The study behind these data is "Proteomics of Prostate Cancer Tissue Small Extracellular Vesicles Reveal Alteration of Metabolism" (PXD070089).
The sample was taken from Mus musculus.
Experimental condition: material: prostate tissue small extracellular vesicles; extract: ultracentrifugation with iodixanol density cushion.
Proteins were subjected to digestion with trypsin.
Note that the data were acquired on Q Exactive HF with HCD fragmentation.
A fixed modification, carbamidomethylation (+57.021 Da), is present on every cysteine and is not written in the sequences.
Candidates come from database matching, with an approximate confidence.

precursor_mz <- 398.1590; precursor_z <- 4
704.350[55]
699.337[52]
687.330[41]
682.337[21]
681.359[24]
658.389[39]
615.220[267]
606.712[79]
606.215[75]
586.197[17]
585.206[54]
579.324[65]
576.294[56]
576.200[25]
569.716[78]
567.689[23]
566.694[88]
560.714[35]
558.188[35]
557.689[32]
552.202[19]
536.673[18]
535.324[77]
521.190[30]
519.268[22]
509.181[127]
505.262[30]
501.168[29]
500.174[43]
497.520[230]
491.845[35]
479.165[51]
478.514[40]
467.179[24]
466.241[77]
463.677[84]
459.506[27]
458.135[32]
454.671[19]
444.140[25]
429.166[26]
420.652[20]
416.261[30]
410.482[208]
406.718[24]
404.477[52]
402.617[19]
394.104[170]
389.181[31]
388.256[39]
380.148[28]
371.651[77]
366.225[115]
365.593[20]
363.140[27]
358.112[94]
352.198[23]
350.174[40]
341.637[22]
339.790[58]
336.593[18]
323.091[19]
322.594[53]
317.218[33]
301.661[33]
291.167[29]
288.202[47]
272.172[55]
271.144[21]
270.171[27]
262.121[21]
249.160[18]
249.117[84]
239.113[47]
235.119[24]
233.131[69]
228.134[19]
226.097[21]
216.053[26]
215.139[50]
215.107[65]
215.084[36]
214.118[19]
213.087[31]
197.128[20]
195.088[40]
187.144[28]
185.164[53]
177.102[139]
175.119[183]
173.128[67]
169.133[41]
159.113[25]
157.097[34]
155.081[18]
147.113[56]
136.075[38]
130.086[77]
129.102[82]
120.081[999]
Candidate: VGGFPDCDQCQLR, carrying a calcium ion in place of two protons (+37.947 Da) at an undetermined site
Estimated probability: 90%
Could also be: nothing close
Taxon: Mus musculus
Precursor neutral mass: 1588.607 Da
Assigned peaks: Imm-F = 120.081, a(2) = 129.102, b(2) = 157.097, y(1) = 175.119, b(3) = 214.118, GGF internal = 262.121, y(2) = 288.202, y(3) = 416.261, y(6)-NH3^2 = 420.652, y(6)^2 = 429.166, y(7)-H2O^2 = 500.174, y(7)^2 = 509.181, y(8)-H2O^2 = 557.689, y(8)-H2O^2 M+1 = 558.188, y(8)^2 = 566.694, y(4) = 576.294, y(9)-H2O^2 = 606.215, y(9)-NH3^2 = 606.712, y(9)^2 = 615.220, y(5)-NH3 = 687.330, y(5) = 704.350